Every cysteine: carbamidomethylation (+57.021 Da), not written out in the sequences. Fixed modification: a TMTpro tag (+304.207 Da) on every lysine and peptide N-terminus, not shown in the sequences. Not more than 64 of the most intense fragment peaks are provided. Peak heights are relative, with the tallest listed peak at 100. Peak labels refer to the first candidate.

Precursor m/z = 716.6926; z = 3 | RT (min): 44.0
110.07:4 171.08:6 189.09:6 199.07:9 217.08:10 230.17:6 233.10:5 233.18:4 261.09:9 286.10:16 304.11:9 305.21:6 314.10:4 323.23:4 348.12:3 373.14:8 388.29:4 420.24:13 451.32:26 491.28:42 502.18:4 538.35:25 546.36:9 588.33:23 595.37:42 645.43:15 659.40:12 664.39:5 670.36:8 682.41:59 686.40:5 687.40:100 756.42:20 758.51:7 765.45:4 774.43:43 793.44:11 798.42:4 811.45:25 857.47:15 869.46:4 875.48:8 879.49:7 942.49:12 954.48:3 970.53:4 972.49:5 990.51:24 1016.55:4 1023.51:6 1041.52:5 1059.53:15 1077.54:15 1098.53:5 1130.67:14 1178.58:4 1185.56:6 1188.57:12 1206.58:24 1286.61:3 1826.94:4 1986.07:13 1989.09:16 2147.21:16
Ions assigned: 171.08 int. ST-H2O, 189.09 int. ST, 199.07 int. TD-H2O, 217.08 int. TD, 233.10 int. EM-CO, 261.09 int. EM, 286.10 int. STD-H2O, 304.11 int. STD, 305.21 whole tag, 348.12 int. SEM, 420.24 b1, 451.32 y1, 491.28 b2, 538.35 y2, 588.33 b3, 595.37 y3, 659.40 a4, 664.39 y4-H2O, 682.41 y4, 687.40 b4, 756.42 b5-H2O, 774.43 b5, 793.44 y5-H2O, 811.45 y5, 857.47 b6-H2O, 875.48 b6, 942.49 y6, 972.49 b7-H2O, 990.51 b7, 1059.53 b8-H2O, 1077.54 b8, 1178.58 a9, 1188.57 b9-H2O, 1206.58 b9
Possible identities:
1) DAPVSTDSEMESGSK: 99%
Mods: only the fixed ones; Elemental formula: C76[13C]14H148N18[15N]4O35S; Monoisotopic mass: 2147.0549 Da; Share of listed intensity explained: 77%; Cleavages seen: 14 of 14; Organism: Rattus norvegicus; Residues the ladder does not order: none

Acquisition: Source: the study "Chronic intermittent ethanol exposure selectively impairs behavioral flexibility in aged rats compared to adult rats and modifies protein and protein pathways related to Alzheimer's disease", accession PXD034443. Sample origin: Rattus norvegicus. Experimental condition: material: hippocampus; time: aged (70 weeks old at start); tmt mix: ethanol gavage and water gavage rats; fraction: 10. Proteolysis was carried out with trypsin. Acquired on Q Exactive HF.